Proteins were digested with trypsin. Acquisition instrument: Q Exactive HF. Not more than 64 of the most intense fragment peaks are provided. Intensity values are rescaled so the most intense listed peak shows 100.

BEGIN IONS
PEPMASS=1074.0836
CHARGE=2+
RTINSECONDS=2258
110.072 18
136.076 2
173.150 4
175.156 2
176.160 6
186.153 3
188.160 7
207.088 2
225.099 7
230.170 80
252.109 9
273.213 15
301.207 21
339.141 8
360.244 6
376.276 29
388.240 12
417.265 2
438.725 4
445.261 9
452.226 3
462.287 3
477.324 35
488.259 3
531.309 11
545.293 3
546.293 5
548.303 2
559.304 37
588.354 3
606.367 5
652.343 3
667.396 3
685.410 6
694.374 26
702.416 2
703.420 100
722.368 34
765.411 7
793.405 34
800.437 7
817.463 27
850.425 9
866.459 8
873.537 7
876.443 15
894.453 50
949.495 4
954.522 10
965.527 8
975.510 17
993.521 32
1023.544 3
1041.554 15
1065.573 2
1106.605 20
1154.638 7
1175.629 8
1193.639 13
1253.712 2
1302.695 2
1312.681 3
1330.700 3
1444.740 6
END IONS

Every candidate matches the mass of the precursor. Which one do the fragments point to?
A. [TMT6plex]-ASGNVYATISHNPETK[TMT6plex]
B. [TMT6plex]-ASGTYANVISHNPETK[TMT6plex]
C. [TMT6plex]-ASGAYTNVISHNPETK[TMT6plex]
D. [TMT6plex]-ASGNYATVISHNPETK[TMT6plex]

D: [TMT6plex]-ASGNYATVISHNPETK[TMT6plex].

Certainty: confident, 99%
Labelled peaks: 703.420 is y_4, 230.170 is tag ion, 894.453 is b_7, 559.304 is b_4, 477.324 is y_2, 722.368 is b_5, 793.405 is b_6, 993.521 is b_8, 376.276 is y_1, 817.463 is y_5, 694.374 is a_5, 301.207 is b_1, 1106.605 is b_9, 110.072 is imm H, 975.510 is b_8-H2O, 876.443 is b_7-H2O, 1041.554 is y_7, 273.213 is a_1, 1193.639 is b_10, 388.240 is b_2, 531.309 is a_4, 954.522 is y_6, 445.261 is b_3, 252.109 is internal HN, 866.459 is a_7, 965.527 is a_8, 339.141 is internal SHN, 1175.629 is b_10-H2O, 225.099 is internal SH, 800.437 is y_5-NH3, 765.411 is a_6, 1154.638 is y_8, 1444.740 is b_12, 685.410 is y_4-H2O, 360.244 is a_2, 606.367 is y_3, 452.226 is internal ISHN, 588.354 is y_3-H2O, 1312.681 is b_11-H2O, 1330.700 is b_11, 1023.544 is y_7-H2O, 1302.695 is a_11, 207.088 is internal SH-H2O, 1065.573 is prec-NH3++, 1253.712 is y_9, 417.265 is a_3, 136.076 is imm Y